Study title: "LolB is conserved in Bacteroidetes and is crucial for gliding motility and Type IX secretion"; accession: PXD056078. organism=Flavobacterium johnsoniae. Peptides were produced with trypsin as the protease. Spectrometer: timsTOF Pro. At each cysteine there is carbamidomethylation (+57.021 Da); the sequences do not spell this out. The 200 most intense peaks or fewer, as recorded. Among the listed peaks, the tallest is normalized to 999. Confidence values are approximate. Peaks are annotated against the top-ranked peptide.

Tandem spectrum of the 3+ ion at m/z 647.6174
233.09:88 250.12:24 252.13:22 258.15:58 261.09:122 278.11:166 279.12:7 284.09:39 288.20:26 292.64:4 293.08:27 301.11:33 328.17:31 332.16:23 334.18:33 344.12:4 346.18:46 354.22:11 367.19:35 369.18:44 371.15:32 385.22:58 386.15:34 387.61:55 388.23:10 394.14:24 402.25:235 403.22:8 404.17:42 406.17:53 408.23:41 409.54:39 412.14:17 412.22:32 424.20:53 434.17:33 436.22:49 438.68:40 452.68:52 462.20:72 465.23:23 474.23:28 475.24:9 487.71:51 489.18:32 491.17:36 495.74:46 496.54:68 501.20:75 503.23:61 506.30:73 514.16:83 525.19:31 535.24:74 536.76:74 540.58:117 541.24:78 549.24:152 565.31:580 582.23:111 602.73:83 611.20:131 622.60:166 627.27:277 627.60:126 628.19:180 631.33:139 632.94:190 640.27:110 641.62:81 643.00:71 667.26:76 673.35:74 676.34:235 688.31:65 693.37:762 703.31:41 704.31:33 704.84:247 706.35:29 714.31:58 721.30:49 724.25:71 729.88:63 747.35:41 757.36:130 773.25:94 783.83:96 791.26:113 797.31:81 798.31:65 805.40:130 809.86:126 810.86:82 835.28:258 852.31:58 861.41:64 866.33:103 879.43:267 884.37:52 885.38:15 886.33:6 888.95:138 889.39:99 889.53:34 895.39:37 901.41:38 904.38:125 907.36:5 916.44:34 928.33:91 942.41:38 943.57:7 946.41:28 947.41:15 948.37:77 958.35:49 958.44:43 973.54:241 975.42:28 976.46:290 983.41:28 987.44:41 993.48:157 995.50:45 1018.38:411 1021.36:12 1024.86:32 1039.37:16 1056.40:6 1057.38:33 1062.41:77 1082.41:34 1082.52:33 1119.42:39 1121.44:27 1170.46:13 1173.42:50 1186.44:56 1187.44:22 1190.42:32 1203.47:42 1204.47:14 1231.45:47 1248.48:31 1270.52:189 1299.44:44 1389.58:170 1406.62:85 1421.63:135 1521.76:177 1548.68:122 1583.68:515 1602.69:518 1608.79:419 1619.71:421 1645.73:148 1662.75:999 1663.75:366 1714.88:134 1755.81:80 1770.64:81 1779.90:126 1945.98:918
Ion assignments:
a2 250.12
b2-NH3 261.09
b2 278.11
b2 isotope 279.12
y2 288.20
internal GYL 334.18
y3-NH3 385.22
y3 402.25
internal QYN 406.17
b4 514.16
y4 565.31
p-H2O+++ 641.62
y5-NH3 676.34
y5 693.37
y13++ 783.83
y6-NH3 805.40
b7 835.28
y7-H2O 861.41
y7 879.43
y15++ 889.39
b8 948.37
y8-NH3 976.46
y8 993.48
b9 1062.41
b10 1119.42
b11-NH3 1231.45
b11 1248.48
y13-H2O 1548.68
y14-H2O 1645.73
Putative IDs:
1. YNPDTGYLNGEQYNIR with an aluminium ion in place of three protons (+23.958 Da) (unlocalised) (90%)
Measured neutral mass: 1939.830 Da